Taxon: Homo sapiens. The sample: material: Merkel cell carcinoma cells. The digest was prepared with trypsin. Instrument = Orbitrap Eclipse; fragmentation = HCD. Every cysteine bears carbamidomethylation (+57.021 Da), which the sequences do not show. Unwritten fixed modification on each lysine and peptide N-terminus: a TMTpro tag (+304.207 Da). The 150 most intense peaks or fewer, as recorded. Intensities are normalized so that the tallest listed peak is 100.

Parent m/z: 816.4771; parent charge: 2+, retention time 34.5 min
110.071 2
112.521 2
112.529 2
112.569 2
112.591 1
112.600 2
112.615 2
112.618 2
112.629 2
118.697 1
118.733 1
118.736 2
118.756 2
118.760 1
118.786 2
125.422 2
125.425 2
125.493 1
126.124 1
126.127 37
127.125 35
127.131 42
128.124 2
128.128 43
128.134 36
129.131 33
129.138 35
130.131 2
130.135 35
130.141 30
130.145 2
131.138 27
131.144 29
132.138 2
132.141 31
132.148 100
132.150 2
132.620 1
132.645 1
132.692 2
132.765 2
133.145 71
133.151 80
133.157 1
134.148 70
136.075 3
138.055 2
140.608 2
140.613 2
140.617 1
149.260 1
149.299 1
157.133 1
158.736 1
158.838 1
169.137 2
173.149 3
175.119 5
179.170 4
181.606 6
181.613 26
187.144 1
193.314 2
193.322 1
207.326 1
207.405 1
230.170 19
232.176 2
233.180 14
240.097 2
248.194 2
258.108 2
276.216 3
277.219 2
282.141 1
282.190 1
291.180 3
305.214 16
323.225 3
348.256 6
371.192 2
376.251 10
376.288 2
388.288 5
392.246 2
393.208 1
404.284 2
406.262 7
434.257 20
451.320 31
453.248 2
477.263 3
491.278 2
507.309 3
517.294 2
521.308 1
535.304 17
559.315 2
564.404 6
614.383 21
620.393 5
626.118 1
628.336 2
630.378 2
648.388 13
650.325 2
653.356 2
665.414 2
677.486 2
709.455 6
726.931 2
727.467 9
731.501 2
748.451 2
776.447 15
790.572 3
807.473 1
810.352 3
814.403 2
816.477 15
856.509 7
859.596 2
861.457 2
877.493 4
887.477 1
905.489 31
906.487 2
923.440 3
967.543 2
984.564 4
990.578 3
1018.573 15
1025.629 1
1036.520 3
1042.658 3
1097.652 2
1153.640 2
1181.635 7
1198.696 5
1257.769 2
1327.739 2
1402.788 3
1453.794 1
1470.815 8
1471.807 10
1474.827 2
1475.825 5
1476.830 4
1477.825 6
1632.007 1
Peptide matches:
1. ETLQELYK: 99%
Modified residues: only the fixed ones; Chemical formula: C62[13C]14H124N12[15N]4O22; Share of listed intensity explained: 79%; Bond coverage: 7 of 7; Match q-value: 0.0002; Protein match: RING-type E3 ubiquitin-protein ligase PPIL2 (PPIL2, Q13356); Residues: 206-213; Organism: Homo sapiens; Precursor neutral mass: 1630.940 Da; Order not shown by the fragments: none
Marked peaks: reporter = 126.124 | reporter = 126.127 | reporter = 127.125 | reporter = 127.131 | reporter = 128.124 | reporter = 128.128 | reporter = 128.134 | reporter = 129.131 | reporter = 129.138 | reporter = 130.131 | reporter = 130.135 | reporter = 130.141 | reporter = 130.145 | reporter = 131.138 | reporter = 131.144 | reporter = 132.138 | reporter = 132.141 | reporter = 132.148 | reporter = 132.150 | reporter = 133.145 | reporter = 133.151 | reporter = 133.157 | reporter = 134.148 | imm Y = 136.075 | int QE-18 = 240.097 | int QE = 258.108 | intact tag = 305.214 | int LQE = 371.192 | a1 = 406.262 | b1 = 434.257 | y1 = 451.320 | a2 = 507.309 | b2-18 = 517.294 | b2 = 535.304 | y2 = 614.383 | a3 = 620.393 | b3-18 = 630.378 | b3 = 648.388 | y3-18 = 709.455 | y3 = 727.467 | a4 = 748.451 | b4 = 776.447 | precursor-18(2+) = 807.473 | precursor(2+) = 816.477 | y4 = 856.509 | a5 = 877.493 | b5-18 = 887.477 | b5 = 905.489 | b5 isotope = 906.487 | y5-17 = 967.543 | y5 = 984.564 | a6 = 990.578 | b6 = 1018.573 | y6 = 1097.652 | a7 = 1153.640 | b7 = 1181.635 | y7 = 1198.696